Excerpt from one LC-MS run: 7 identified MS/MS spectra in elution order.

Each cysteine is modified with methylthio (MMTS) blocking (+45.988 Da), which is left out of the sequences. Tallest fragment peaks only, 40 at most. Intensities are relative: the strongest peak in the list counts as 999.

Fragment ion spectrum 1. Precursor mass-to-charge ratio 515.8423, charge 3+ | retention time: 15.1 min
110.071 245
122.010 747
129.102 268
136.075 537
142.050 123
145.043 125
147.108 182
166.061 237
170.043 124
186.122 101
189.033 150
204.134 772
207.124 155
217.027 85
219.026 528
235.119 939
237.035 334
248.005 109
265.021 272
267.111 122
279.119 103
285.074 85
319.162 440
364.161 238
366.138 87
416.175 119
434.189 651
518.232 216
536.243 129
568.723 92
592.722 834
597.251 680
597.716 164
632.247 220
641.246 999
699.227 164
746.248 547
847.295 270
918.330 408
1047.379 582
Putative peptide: CDPHEATCYDDGK
Estimated probability: 0.99
Interpreted peaks:
* 204.134 = y2
* 319.162 = y3
* 434.189 = y4
* 597.251 = y5
* 746.248 = y6
* 847.295 = y7
* 918.330 = y8
* 1047.379 = y9
* 592.722 = y10²⁺
* 641.246 = y11²⁺
* 699.227 = b6
* 129.102 = y1-H2O
* 186.122 = y2-H2O
* 416.175 = y4-H2O
* 632.247 = y11-H2O²⁺
* 122.010 = a1
* 237.035 = a2
* 207.124 = internal PH-CO
* 235.119 = internal PH
* 267.111 = internal HE
* 364.161 = internal PHE
* 536.243 = internal PHEAT
* 110.071 = Imm-H
* 136.075 = Imm-Y

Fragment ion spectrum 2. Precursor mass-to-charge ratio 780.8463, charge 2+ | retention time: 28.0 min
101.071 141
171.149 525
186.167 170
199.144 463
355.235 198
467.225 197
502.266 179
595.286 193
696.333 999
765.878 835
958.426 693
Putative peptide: VVEQM[+15.9949]CITQYER
Estimated probability: 0.90
Interpreted peaks:
* 467.225 = y3
* 595.286 = y4
* 696.333 = y5
* 958.426 = y7
* 199.144 = b2
* 171.149 = a2
* 101.071 = Imm-Q

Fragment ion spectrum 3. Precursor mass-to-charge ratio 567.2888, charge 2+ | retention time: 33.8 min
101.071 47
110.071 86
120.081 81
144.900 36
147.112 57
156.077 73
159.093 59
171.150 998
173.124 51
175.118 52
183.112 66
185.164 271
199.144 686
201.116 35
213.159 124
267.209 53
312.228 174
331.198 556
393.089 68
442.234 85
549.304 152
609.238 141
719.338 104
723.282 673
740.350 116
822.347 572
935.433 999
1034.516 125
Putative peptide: VVLVNCEPSK
Estimated probability: 0.99
Interpreted peaks:
* 147.112 = y1
* 331.198 = y3
* 609.238 = y5
* 723.282 = y6
* 822.347 = y7
* 935.433 = y8
* 1034.516 = y9
* 199.144 = b2
* 312.228 = b3
* 442.234 = y4-H2O
* 171.150 = a2
* 185.164 = internal VL-CO
* 213.159 = internal VL
* 393.089 = internal NCE

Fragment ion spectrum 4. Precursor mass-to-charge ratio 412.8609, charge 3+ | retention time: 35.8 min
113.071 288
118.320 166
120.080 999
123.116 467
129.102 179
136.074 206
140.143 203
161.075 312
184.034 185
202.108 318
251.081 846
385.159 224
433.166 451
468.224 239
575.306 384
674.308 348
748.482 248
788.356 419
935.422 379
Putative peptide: LGMFNIQHCK
Estimated probability: 0.90
Interpreted peaks:
* 433.166 = y3
* 674.308 = y5
* 788.356 = y6
* 935.422 = y7
* 468.224 = y7²⁺
* 129.102 = y1-H2O
* 120.080 = Imm-F

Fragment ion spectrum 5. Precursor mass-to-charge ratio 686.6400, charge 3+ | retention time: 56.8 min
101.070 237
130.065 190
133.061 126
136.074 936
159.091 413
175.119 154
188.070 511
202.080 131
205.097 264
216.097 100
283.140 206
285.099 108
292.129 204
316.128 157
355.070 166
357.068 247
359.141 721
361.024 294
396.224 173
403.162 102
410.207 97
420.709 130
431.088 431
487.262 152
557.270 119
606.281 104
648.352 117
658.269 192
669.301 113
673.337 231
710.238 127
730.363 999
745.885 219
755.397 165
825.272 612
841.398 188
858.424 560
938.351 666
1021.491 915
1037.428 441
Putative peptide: M[+15.9949]HCYLDLVYQGWQPSR
Estimated probability: 0.98
Interpreted peaks:
* 175.119 = y1
* 487.262 = y4
* 673.337 = y5
* 730.363 = y6
* 858.424 = y7
* 1021.491 = y8
* 285.099 = b2
* 710.238 = b5
* 825.272 = b6
* 938.351 = b7
* 1037.428 = b8
* 841.398 = y7-NH3
* 420.709 = y7-H2O²⁺
* 292.129 = internal YQ
* 101.070 = Imm-Q
* 136.074 = Imm-Y
* 159.091 = Imm-W

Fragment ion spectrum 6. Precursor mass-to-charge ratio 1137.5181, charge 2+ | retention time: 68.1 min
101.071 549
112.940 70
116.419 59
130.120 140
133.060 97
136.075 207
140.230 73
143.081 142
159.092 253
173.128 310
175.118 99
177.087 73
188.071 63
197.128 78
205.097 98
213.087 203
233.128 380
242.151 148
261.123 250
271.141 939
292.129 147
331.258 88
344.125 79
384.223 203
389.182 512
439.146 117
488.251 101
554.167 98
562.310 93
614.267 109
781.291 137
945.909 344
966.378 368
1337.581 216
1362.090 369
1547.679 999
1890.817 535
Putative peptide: AAQLPDMPLEELGQQVDCDR
Estimated probability: 0.90
Interpreted peaks:
* 175.118 = y1
* 439.146 = y3
* 554.167 = y4
* 781.291 = y6
* 966.378 = y8
* 1547.679 = y13
* 1890.817 = y16
* 945.909 = y16²⁺
* 143.081 = b2
* 271.141 = b3
* 384.223 = b4
* 213.087 = internal PD
* 242.151 = internal QL
* 344.125 = internal PDM
* 101.071 = Imm-Q

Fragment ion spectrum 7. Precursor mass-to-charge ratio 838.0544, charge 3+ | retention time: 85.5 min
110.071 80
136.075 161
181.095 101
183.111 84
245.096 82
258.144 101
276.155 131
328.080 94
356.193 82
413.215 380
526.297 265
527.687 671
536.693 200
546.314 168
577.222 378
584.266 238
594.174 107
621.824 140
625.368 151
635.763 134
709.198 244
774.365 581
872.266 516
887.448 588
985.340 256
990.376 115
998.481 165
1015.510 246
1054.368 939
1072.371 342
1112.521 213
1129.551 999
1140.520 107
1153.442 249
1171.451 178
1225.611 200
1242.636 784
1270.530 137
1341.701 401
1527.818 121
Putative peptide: M[+15.9949]PCAEDYLSVVLNQLCVLHEK
Estimated probability: 0.95
Interpreted peaks:
* 276.155 = y2
* 413.215 = y3
* 526.297 = y4
* 625.368 = y5
* 774.365 = y6
* 887.448 = y7
* 1015.510 = y8
* 1129.551 = y9
* 1242.636 = y10
* 621.824 = y10²⁺
* 1341.701 = y11
* 1527.818 = y13
* 245.096 = b2
* 594.174 = b5
* 709.198 = b6
* 872.266 = b7
* 985.340 = b8
* 1072.371 = b9
* 1171.451 = b10
* 1270.530 = b11
* 258.144 = y2-H2O
* 998.481 = y8-NH3
* 1112.521 = y9-NH3
* 1225.611 = y10-NH3
* 1054.368 = b9-H2O
* 1153.442 = b10-H2O
* 356.193 = internal LNQ
* 110.071 = Imm-H
* 136.075 = Imm-Y

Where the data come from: Biological source: Homo sapiens. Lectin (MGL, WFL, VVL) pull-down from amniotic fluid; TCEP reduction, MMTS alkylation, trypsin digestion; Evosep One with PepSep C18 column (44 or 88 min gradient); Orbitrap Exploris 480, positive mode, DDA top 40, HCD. Recorded for this sample: material: amniotic fluid. The protease here was trypsin. Acquired on Orbitrap Exploris 480.